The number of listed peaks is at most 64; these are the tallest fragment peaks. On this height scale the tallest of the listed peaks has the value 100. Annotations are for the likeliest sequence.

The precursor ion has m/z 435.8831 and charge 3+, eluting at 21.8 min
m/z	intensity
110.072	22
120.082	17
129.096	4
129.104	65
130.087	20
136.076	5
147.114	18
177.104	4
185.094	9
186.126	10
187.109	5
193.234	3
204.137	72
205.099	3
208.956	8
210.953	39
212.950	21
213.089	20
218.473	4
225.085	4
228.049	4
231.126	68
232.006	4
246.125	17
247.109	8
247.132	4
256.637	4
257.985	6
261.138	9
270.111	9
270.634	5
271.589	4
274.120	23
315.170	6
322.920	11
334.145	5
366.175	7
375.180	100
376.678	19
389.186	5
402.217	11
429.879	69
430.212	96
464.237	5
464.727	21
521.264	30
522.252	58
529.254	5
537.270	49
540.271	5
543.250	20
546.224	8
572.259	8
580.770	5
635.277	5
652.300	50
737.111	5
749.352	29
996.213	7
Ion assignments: 147.114 y1; 204.137 y2; 537.270 y5; 652.300 y6; 749.352 y7; 375.180 y7++; 129.104 y1-H2O; 130.087 y1-NH3; 186.126 y2-H2O; 187.109 y2-NH3; 315.170 y3-H2O; 635.277 y6-NH3; 366.175 y7-H2O++; 274.120 b2-H2O; 402.217 b3-H2O; 270.634 b4-NH3++; 376.678 b6-NH3++; 429.879 prec-H2O+++; 430.212 prec-NH3+++; 177.104 int GF-CO; 185.094 int PD-CO; 205.099 int GF; 213.089 int PD; 270.111 int PDG; 334.145 int GFE; 546.224 int PDGFE; 110.072 imm. H; 120.082 imm. F; 136.076 imm. Y
Peptide call: QYKHPDGFEGK (99%)
Modified residues: none
Chemical formula: C59H84N16O18
Calculated mass: 1304.6149 Da
Precursor mass error: +9.6 ppm
Precursor neutral mass: 1304.627 Da

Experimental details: The biological source of the sample is Homo sapiens. The digestion used trypsin. These are HCD spectra.